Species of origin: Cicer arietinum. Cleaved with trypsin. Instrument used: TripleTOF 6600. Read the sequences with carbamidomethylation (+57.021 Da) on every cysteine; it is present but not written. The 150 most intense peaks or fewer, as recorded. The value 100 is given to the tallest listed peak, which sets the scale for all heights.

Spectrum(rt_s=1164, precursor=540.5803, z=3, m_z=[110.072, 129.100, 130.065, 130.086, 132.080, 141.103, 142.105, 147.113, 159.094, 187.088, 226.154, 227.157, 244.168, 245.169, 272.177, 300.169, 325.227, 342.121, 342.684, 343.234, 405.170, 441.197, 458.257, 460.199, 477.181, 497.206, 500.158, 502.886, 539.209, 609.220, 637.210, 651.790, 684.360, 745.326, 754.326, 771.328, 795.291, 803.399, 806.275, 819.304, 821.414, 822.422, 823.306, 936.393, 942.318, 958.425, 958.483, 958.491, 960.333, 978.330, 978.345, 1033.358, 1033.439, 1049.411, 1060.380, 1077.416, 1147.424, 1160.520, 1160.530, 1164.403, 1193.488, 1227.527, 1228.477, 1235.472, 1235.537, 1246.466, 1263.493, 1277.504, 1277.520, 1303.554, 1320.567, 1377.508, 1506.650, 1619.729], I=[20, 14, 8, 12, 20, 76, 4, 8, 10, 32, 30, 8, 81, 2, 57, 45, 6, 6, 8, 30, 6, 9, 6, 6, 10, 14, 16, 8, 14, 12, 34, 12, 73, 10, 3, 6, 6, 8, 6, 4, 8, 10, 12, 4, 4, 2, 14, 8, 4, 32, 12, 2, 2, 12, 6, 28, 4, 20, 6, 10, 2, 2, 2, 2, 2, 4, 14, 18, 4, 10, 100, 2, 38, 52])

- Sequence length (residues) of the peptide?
  Its length is 13 residues.

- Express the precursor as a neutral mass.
  Computed: 1618.719 Da. Method: (m/z − 1.00728) × 3.

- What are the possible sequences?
  LWCSDHHPEDVPK 0.99

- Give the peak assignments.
  y11 = 1320.57; y2 = 244.17; y6 = 684.36; a2 = 272.18; parent = 1619.73; b2 = 300.17; y12 = 1506.65; y3 = 343.23; y2-H2O = 226.15; immonium H = 110.07; b10 = 1277.50; internal CSDH = 500.16; y8 = 958.48; y1-NH3 = 130.09; y11-H2O^2+ = 651.79; immonium W = 159.09; y12-NH3^2+ = 745.33; y11-NH3 = 1303.55; internal PEDV = 441.20; y1 = 147.11; y2-H2O isotope = 227.16; y6^2+ = 342.68; y12^3+ = 502.89; y7-H2O = 803.40; y7 = 821.41; y3-H2O = 325.23; y4 = 458.26; b3 = 460.20; y10 = 1160.53; b7 = 936.39; b8 = 1033.44; y2 isotope = 245.17